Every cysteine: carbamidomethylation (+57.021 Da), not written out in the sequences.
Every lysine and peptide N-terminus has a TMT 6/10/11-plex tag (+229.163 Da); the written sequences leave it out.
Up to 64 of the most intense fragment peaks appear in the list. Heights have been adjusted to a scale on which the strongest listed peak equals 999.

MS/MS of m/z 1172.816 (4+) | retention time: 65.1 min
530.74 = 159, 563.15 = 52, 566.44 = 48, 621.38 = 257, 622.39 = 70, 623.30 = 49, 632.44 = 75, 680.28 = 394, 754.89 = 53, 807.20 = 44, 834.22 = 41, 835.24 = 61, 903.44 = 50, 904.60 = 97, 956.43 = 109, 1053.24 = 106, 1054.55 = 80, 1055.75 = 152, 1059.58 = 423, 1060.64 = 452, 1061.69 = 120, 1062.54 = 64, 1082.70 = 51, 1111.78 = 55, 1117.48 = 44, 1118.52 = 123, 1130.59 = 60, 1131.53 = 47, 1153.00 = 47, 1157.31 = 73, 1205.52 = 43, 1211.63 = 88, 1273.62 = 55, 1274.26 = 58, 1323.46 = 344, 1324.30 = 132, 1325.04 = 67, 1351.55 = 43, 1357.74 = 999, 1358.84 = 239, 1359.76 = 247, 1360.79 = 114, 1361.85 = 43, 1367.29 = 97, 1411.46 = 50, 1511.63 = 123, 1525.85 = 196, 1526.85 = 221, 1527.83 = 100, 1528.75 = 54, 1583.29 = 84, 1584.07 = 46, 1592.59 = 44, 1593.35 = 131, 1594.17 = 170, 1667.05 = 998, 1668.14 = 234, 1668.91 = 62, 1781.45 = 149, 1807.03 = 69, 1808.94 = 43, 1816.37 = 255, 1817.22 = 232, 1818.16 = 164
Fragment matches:
y8(2+) 530.74
b3 563.15
y4 621.38
y4 isotope 622.39
y11(2+) 680.28
y13(2+) 835.24
y8 1059.58
b18(2+) 1117.48
y9 1130.59
y9 isotope 1131.53
b11 1525.85
b11 isotope 1526.85
b27-H2O(2+) 1583.29
b27(2+) 1592.59
Assignment: AFDEDEDDPYVPMRPGVATPLVSSSDYM(ox)PMAPQNVSASK (leaning, 70%) / AFDEDEDDPYVPMRPGVATPLVSSSDYMPM(ox)APQNVSASK (doubtful, 10%) / AFDEDEDDPYVPM(ox)RPGVATPLVSSSDYMPMAPQNVSASK (doubtful, 10%)
Source protein: Insulin receptor substrate 4 (IRS4, O14654) | Position in protein: 691-729 | Organism: Homo sapiens | Neutral mass: 4687.235 Da

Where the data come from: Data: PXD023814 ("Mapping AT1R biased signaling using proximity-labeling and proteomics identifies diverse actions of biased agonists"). The analysed material came from Homo sapiens. Sample details: material: cells (streptavidin-enriched proximity-labeled proteins); genotype: doxycycline-inducible AT1R-APEX overexpression; extract: biotin-streptavidin enrichment; method: TMT multiplexed labeling, Orbitrap. Proteins were cut into peptides with trypsin. Fragment ions were generated by CID. Fragment m/z values are accurate only to about 0.5.